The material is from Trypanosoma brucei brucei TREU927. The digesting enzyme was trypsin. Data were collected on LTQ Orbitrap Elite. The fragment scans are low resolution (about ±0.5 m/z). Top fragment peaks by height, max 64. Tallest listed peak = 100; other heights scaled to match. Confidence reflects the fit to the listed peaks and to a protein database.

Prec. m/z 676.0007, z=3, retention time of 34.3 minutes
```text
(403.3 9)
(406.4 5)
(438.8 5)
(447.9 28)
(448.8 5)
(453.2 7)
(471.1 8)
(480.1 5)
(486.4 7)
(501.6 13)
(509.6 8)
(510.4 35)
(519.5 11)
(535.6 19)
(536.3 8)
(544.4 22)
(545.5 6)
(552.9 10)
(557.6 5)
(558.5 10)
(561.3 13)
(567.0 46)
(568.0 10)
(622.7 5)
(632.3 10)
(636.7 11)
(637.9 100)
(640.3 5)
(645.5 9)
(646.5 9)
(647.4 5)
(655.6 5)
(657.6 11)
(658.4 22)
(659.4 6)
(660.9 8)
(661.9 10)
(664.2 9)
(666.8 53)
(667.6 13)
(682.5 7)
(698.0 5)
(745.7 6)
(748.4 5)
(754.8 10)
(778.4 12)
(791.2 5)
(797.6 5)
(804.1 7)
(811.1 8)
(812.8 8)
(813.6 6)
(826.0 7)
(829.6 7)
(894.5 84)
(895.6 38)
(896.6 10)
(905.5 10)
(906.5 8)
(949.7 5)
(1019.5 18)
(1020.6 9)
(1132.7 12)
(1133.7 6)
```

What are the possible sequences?
DMRPGYGQNLPDYIMKK
Probability correct: 0.99

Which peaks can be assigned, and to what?
b3 403.3 | y3 406.4 | y7²⁺ 447.9 | b9²⁺ 510.4 | y4 519.5 | b10²⁺ 567.0 | y16³⁺ 637.9 | b12-H2O²⁺ 664.2 | y5 682.5 | y6 797.6 | b14²⁺ 811.1 | y7 894.5 | y7 iso1 895.6 | b8 905.5 | b9 1019.5 | b9 iso1 1020.6 | b10 1132.7 | b10 iso1 1133.7

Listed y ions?
y3, y4, y5, y6, y7 and y16.